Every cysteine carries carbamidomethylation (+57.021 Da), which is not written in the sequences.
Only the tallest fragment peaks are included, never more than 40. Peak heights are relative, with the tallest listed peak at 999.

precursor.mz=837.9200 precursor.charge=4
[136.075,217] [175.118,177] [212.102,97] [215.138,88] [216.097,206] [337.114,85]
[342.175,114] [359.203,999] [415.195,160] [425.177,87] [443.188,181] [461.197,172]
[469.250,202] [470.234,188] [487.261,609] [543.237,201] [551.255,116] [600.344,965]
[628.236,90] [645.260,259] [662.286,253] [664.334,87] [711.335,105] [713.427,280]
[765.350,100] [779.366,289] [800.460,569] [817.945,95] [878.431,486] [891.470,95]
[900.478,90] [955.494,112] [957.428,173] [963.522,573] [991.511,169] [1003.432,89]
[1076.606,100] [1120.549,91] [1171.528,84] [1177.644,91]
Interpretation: TIYSMIQSQSSAPTSQEPAYTLYSLIQPSR picked at isotope +1 (85%)
Modified residues: none | Elemental formula: C147H231N37O50S | Monoisotopic mass: 3346.6391 Da | Backbone bonds with an ion: 10 of 29 | Taxon: Homo sapiens | Order not shown by the fragments: T1-I2, Y3-Y20, P28-S29
Assignments: immonium Y at 136.075, y1 at 175.118, b2 at 215.138, internal-QS at 216.097, y3-NH3 at 342.175, y3 at 359.203, y4-H2O at 469.250, y4-NH3 at 470.234, y4 at 487.261, internal-PTSQE at 543.237, y5 at 600.344, y6 at 713.427, y7 at 800.460, y8 at 963.522, y9 at 1076.606, y10 at 1177.644

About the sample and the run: Source species: Homo sapiens. Tandem mass spectra were obtained by HCD.